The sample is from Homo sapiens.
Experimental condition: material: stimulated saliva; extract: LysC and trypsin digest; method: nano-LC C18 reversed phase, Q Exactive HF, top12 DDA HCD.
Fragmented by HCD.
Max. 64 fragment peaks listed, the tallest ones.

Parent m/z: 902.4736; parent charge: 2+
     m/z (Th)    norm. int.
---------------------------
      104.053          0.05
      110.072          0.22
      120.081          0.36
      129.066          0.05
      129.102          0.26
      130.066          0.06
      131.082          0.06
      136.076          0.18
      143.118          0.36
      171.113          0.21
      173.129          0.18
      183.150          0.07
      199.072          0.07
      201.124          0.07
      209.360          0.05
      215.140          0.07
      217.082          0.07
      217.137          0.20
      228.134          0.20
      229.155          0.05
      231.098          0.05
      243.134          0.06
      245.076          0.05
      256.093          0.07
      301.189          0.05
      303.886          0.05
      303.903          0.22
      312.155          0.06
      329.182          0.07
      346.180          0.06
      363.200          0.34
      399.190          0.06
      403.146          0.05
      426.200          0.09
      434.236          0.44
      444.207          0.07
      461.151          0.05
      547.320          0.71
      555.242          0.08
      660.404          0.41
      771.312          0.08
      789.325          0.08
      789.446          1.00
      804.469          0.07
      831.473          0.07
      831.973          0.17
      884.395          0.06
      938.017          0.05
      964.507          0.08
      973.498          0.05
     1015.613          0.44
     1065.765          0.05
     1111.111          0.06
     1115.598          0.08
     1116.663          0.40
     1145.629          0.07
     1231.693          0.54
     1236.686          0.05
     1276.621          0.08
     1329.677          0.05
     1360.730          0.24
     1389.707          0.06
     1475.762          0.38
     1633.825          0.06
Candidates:
1. GLGTDEDTLIEILASRT, 0.99
Modifications: none; Chemical formula: C76H130N20O30; Monoisotopic mass: 1802.9262 Da; Mass error: +3.6 ppm; Protein's organism: Homo sapiens
Fragment annotation:
363.200  y3
434.236  y4
547.320  y5
660.404  y6
789.446  y7
1015.613  y9
1116.663  y10
1231.693  y11
1360.730  y12
1475.762  y13
1633.825  y15
171.113  b2
228.134  b3
329.182  b4
444.207  b5
789.325  b8
426.200  b5-H2O
555.242  b6-H2O
771.312  b8-H2O
884.395  b9-H2O
143.118  a2
301.189  a4
199.072  TD-H2O internal
215.140  TL internal
217.082  TD internal
243.134  IE internal
245.076  DE internal
403.146  GTDE internal
461.151  TDED internal